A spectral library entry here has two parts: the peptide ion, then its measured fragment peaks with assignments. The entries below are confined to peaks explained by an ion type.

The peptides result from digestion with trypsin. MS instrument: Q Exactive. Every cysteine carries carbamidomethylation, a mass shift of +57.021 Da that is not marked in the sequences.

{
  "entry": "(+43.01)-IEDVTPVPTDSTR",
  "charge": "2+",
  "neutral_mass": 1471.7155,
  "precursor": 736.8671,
  "peaks": [[129.102, 30, "a1"], [157.097, 38, "b1"], [175.119, 5, "y1"], [201.123, 4, "internal-VT"], [217.083, 4, "internal-TD"], [245.077, 7, "internal-ED"], [286.142, 15, "b2"], [298.176, 4, "internal-VTP"], [316.152, 6, "internal-DVT"], [363.198, 46, "y3"], [401.166, 40, "b3"], [445.191, 4, "internal-EDVT"], [478.225, 8, "y4"], [500.231, 6, "b4"], [676.325, 40, "y6"], [872.447, 100, "y8"], [973.501, 37, "y9"]]
}
Posterior probability: 0.90

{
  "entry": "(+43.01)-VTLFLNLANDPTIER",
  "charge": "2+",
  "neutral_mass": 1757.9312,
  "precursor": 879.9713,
  "peaks": [[120.081, 22, "Imm-F"], [143.081, 9, "b1"], [175.119, 22, "y1"], [226.118, 14, "b2-H2O"], [228.134, 69, "internal-LN"], [244.130, 27, "b2"], [339.202, 38, "b3-H2O"], [357.213, 60, "b3"], [375.202, 51, "internal-FLN"], [504.280, 31, "b4"], [615.346, 100, "y5"], [915.453, 34, "y8"], [1028.521, 11, "y9"], [1142.572, 34, "y10"], [1255.673, 11, "y11"], [1384.738, 12, "y12-H2O"], [1402.726, 11, "y12"]]
}
Posterior probability: 0.90